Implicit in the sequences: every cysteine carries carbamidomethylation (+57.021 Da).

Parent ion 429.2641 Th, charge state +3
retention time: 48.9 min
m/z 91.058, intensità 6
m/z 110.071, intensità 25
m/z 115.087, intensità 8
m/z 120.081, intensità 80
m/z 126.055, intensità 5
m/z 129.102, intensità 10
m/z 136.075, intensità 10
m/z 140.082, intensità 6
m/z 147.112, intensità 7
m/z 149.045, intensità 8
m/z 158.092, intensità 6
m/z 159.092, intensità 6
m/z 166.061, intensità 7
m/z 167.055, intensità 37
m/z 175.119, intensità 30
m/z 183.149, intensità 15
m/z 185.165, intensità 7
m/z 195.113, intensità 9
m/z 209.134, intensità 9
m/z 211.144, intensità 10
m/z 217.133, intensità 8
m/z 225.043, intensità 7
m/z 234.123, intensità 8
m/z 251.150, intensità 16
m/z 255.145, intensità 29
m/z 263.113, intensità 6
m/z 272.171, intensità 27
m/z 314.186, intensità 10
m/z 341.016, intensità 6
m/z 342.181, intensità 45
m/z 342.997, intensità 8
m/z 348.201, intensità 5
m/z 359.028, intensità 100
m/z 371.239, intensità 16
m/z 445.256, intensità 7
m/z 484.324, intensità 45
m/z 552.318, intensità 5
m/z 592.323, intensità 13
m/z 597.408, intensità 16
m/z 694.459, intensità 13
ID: LHPPFPLLVPR, confident, 99%
Mods: none | Theoretical neutral mass: 1284.7707 Da | Precursor error: -0.1 ppm | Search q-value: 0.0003 | Measured neutral mass: 1284.770 Da | Order taken from the database: L1-H2
Annotated peaks:
m/z 91.058, intensità 6 unknown
m/z 110.071, intensità 25 imm. H
m/z 115.087, intensità 8 unknown
m/z 120.081, intensità 80 imm. F
m/z 126.055, intensità 5 unknown
m/z 129.102, intensità 10 unknown
m/z 136.075, intensità 10 unknown
m/z 140.082, intensità 6 unknown
m/z 147.112, intensità 7 unknown
m/z 149.045, intensità 8 unknown
m/z 158.092, intensità 6 y1-17
m/z 159.092, intensità 6 unknown
m/z 166.061, intensità 7 unknown
m/z 167.055, intensità 37 unknown
m/z 175.119, intensità 30 y1
m/z 183.149, intensità 15 int PL-28
m/z 185.165, intensità 7 unknown
m/z 195.113, intensità 9 int PP
m/z 209.134, intensità 9 unknown
m/z 211.144, intensità 10 int PL
m/z 217.133, intensità 8 unknown
m/z 225.043, intensità 7 unknown
m/z 234.123, intensità 8 unknown
m/z 251.150, intensità 16 b2
m/z 255.145, intensità 29 y2-17
m/z 263.113, intensità 6 unknown
m/z 272.171, intensità 27 y2
m/z 314.186, intensità 10 unknown
m/z 341.016, intensità 6 unknown
m/z 342.181, intensità 45 int PPF
m/z 342.997, intensità 8 unknown
m/z 348.201, intensità 5 b3
m/z 359.028, intensità 100 unknown
m/z 371.239, intensità 16 y3
m/z 445.256, intensità 7 b4
m/z 484.324, intensità 45 y4
m/z 552.318, intensità 5 int PPFPL
m/z 592.323, intensità 13 b5
m/z 597.408, intensità 16 y5
m/z 694.459, intensità 13 y6

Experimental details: Proteolysis was carried out with trypsin. Peptide fragmentation: HCD.